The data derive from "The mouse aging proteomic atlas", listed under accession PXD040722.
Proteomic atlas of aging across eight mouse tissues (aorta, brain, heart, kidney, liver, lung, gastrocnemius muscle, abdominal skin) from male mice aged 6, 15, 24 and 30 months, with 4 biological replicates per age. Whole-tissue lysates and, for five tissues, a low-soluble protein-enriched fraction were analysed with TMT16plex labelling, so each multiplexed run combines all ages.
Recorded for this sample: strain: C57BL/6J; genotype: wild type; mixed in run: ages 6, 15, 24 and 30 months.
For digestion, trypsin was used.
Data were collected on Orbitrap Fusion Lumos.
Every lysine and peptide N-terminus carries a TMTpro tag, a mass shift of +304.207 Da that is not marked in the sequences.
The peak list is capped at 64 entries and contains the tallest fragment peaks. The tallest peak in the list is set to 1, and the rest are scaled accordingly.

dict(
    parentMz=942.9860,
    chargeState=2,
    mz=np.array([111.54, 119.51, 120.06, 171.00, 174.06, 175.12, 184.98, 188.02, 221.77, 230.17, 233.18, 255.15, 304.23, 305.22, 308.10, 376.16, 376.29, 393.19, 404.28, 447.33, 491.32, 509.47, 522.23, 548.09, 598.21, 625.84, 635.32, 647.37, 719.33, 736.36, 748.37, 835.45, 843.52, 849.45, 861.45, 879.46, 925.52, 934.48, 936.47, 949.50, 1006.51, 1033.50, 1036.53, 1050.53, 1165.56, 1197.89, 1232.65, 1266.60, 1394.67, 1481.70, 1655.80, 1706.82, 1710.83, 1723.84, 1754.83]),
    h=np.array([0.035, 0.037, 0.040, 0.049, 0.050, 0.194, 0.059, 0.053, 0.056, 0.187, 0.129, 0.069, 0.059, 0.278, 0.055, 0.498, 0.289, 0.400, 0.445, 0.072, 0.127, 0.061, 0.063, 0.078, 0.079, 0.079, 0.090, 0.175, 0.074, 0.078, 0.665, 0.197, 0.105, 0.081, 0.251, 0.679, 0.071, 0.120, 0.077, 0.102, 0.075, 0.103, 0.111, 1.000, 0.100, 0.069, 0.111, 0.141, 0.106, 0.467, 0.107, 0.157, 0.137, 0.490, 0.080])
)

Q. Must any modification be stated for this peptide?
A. Yes. Present: dioxidation on W12.

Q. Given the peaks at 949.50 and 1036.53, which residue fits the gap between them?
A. Gap of 87.03 observed, consistent with residue mass 87.03 for serine (S).

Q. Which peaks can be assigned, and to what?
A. 1050.53: y8, 376.16: y2-NH3, 1481.70: y12, 404.28: b1, 393.19: y2, 376.29: a1, 305.22: cleaved tag, 835.45: b5, 175.12: y1, 1266.60: y10, 491.32: b2, 934.48: prec-NH3 2+, 1036.53: b7, 1232.65: b9-H2O, 1394.67: y11, 1033.50: y8-NH3, 949.50: b6, 1165.56: y9, 635.32: y4, 849.45: y6, 736.36: y5, 936.47: y7, 719.33: y5-NH3, 522.23: y3

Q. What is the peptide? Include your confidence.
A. VSQTDNSITLEW(diox)R - 0.90

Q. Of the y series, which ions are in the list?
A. y1, y2, y3, y4, y5, y6, y7, y8, y9, y10, y11 and y12.

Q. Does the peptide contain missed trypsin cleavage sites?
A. No site was missed.